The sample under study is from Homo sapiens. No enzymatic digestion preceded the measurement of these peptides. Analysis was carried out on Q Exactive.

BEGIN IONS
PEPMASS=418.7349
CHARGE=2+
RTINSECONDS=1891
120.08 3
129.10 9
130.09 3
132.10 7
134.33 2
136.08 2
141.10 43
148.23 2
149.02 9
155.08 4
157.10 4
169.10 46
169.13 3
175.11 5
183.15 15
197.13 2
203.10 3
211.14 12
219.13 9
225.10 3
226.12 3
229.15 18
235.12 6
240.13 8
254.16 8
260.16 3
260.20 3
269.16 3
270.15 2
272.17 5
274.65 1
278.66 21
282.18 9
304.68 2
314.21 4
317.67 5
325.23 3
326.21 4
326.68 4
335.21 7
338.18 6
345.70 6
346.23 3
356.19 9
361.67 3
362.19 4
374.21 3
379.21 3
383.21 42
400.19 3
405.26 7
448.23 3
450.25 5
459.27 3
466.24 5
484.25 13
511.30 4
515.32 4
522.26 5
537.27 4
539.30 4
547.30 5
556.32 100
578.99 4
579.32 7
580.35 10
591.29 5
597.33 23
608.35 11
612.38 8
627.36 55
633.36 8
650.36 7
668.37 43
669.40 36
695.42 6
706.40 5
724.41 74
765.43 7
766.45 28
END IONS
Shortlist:
1. APALGAHSL (confidence 99%)
Mods: none
Chemical formula: C37H61N11O11
Precursor mass error: +0.1 ppm
Matched intensity: 34%
Bond coverage: 7 of 8
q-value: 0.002
Taxon: Homo sapiens
Observed mass: 835.455 Da
Peak labels:
ion	m/z
b2	169.10
y7	668.37
a2	141.10
y8++	383.21
y6	597.33
y5	484.25
y2	219.13
int(PAL)	282.18
y3	356.19
b3	240.13
y6-H2O	579.32
y1	132.10
y7-H2O	650.36
y8	765.43
b4-H2O	335.21
y3-H2O	338.18
y5-H2O	466.24
int(PALGAH)	547.30
int(LGAH)	379.21
y8-H2O++	374.21